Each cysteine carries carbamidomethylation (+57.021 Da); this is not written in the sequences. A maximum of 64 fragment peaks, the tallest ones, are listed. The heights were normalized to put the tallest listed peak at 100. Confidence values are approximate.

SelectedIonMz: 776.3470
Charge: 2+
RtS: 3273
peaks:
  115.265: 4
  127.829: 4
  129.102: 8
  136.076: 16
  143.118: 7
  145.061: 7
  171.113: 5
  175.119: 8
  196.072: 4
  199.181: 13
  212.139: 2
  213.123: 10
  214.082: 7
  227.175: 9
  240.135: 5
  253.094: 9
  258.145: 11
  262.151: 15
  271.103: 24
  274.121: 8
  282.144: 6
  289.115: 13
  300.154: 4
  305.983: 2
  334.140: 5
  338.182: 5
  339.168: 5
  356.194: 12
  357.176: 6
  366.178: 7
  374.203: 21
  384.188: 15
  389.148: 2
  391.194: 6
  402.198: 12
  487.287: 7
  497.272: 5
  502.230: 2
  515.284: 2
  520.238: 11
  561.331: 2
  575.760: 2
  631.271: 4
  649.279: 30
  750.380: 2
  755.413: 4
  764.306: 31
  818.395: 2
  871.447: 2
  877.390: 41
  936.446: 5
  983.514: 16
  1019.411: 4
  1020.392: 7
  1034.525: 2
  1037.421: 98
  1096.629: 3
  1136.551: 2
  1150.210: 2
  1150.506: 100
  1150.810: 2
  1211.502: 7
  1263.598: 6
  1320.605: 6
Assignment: GSSGILCLDEEESR (confidence 90%)
Matched intensity: 77%
Bond coverage: 12 of 13
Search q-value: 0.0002
Species: Clostridioides difficile
Precursor neutral mass: 1550.679 Da
Annotated peaks: 143.118 GI-CO internal; 145.061 b2; 171.113 GI internal; 175.119 y1; 199.181 IL-CO internal; 214.082 b3-H2O; 227.175 IL internal; 240.135 SGI-H2O internal; 258.145 SGI internal; 262.151 y2; 271.103 b4-H2O; 274.121 LC internal; 289.115 b4; 374.203 a5; 384.188 b5-H2O; 389.148 CLD internal; 391.194 y3; 402.198 b5; 487.287 a6; 497.272 b6-H2O; 502.230 y4-H2O; 515.284 b6; 520.238 y4; 575.760 y9²⁺; 631.271 y5-H2O; 649.279 y5; 764.306 y6; 877.390 y7; 1019.411 y8-H2O; 1020.392 y8-NH3; 1037.421 y8; 1150.506 y9; 1263.598 y10; 1320.605 y11

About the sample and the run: The sample under study is from Clostridioides difficile 630. The sample: strain: 630; material: spores; extract: total spore proteins, urea 8 M. Proteolysis was carried out with trypsin. Note that the data were acquired on Q Exactive HF with HCD fragmentation.